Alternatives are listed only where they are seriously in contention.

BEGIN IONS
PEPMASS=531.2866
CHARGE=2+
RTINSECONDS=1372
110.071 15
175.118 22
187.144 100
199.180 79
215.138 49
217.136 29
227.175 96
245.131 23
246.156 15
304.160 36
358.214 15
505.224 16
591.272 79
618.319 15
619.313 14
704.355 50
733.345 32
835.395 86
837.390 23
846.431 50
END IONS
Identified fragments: y1 +R at 175.118, y2 +E at 304.160, y5 +ATD at 591.272, y6 +I at 704.355, y7 +M at 835.395, b2 +IL at 227.175, b3 +M at 358.214, a2 at 199.180, int LM-CO at 217.136, int LM at 245.131
Proposed peptides: {"ILMIATDER": "99%"}
Theoretical neutral mass: 1060.5587 Da
Matched intensity: 61%
Neutral mass: 1060.559 Da

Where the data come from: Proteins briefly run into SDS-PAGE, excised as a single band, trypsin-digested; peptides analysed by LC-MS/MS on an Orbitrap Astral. Experimental condition: material: biological traces on historical clothing; extract: SDS-PAGE single band, trypsin digest. The digestion used trypsin. Acquired on Orbitrap Astral.